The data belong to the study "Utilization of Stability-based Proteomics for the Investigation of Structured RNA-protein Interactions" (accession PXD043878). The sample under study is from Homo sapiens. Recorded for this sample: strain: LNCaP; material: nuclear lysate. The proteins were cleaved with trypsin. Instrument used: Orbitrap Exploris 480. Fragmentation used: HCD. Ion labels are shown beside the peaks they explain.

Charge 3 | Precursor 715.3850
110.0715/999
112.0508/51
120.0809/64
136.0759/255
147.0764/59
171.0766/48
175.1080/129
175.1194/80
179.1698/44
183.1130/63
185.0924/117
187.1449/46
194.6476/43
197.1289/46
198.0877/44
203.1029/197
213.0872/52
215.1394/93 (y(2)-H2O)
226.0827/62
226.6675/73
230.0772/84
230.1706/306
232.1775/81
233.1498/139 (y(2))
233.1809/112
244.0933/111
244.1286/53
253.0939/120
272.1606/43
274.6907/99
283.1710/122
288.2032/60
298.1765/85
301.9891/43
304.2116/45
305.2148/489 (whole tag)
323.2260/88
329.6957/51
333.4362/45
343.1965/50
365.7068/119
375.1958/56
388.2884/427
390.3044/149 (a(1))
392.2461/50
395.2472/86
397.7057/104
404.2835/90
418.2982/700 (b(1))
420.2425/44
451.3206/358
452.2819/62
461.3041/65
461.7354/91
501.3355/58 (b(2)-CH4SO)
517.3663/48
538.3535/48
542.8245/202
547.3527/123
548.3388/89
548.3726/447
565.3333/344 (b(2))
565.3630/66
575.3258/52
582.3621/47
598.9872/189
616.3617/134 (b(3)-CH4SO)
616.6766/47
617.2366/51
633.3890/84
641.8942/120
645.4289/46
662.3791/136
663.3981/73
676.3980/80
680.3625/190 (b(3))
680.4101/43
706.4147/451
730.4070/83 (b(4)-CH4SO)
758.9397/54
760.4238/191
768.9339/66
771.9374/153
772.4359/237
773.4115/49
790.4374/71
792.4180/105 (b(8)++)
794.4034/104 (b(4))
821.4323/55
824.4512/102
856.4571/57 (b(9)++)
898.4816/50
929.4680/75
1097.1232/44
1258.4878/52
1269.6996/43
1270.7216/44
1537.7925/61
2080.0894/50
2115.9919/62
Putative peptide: (tmtpro)-LM(ox)DNQNK(tmtpro)DQVTTL
Confidence: 0.99
Chemical formula: C78[13C]14H156N20[15N]4O31S | Mass error: -5.1 ppm | Explained intensity: 22% | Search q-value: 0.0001 | Protein's organism: Homo sapiens | Peptide ends: one end was not made by the enzyme | Residues whose order the peaks leave open: Q5-D8, V10-T11, T12-L13